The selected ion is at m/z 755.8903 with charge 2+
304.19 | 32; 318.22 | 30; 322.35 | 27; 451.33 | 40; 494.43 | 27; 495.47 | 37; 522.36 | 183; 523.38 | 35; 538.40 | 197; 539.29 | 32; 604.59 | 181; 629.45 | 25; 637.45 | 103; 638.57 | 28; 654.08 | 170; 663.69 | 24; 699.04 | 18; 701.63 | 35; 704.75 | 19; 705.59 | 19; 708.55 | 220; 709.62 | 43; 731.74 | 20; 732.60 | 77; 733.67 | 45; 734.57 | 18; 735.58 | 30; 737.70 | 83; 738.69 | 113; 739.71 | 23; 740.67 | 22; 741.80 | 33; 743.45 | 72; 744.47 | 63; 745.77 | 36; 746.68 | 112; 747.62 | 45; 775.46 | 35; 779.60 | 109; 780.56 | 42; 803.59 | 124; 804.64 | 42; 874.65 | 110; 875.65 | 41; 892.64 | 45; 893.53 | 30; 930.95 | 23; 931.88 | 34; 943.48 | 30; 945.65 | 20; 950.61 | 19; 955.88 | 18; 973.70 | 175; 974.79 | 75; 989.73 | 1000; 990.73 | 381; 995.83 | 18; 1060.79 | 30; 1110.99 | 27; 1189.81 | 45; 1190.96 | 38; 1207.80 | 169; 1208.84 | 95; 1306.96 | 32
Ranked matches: {"GFVW[Dioxidation]PLAAVSEFR": "90%"}
Theoretical neutral mass: 1509.7616 Da; Mass error: +2.9 ppm; Intensity explained: 77%; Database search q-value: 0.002; Measured neutral mass: 1509.766 Da; Order taken from the database: G1-F2, F12-R13
What each peak is: 322.35 y2; 451.33 y3; 538.40 y4; 637.45 y5; 708.55 y6; 779.60 y7; 892.64 y8; 989.73 y9; 495.47 y9^2; 1207.80 y10; 604.59 y10^2; 1306.96 y11; 654.08 y11^2; 522.36 b4; 732.60 b6; 803.59 b7; 874.65 b8; 973.70 b9; 1060.79 b10; 494.43 a4; 945.65 a9; 523.38 b4 M+1; 539.29 y4 M+1; 638.57 y5 M+1; 709.62 y6 M+1; 733.67 b6 M+1; 780.56 y7 M+1; 804.64 b7 M+1; 893.53 y8 M+1; 974.79 b9 M+1; 990.73 y9 M+1; 1208.84 y10 M+1

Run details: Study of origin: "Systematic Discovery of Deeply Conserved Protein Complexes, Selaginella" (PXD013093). The sample analysed here came from Selaginella moellendorffii. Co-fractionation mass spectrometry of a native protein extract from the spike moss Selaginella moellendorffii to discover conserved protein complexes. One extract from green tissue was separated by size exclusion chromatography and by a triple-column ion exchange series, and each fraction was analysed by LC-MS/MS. Recorded for this sample: run type: fraction series; material: green tissue; extract: native protein extract, size exclusion chromatography; fraction: SEC fraction 05. Peptides were generated by digestion with trypsin. The peptides were measured on Orbitrap Fusion Lumos. Fragment tolerance: 0.5 m/z.